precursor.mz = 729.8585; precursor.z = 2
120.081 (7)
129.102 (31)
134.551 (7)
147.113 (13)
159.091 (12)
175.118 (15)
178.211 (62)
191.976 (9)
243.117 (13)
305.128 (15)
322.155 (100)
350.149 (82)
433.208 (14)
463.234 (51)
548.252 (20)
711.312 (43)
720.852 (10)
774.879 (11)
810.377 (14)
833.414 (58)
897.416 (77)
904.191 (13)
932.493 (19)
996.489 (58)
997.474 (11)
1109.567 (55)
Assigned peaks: y(1) at 175.118, y(2) at 322.155, y(4) at 548.252, y(5) at 711.312, y(6) at 810.377, y(7) at 897.416, y(8) at 996.489, y(9) at 1109.567, b(2) at 350.149, b(3) at 463.234, y(2)-NH3 at 305.128, y(7)-CH4SO at 833.414, y(8)-CH4SO at 932.493, prec-H2O(2+) at 720.852, W immonium at 159.091
Proposed peptides:
- WYLVSVYPEM[Oxidation]R 99%
Elemental formula: C69H99N15O18S; Theoretical neutral mass: 1457.7013 Da; Precursor error: +0.8 ppm; Backbone bonds with an ion: 8 of 10

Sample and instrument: Experimental condition: run type: standard; material: synthetic tryptic peptide pool. The peptide ions were fragmented by HCD; the mass spectrometer was Orbitrap Fusion ETD. The sample consists of synthetic peptides.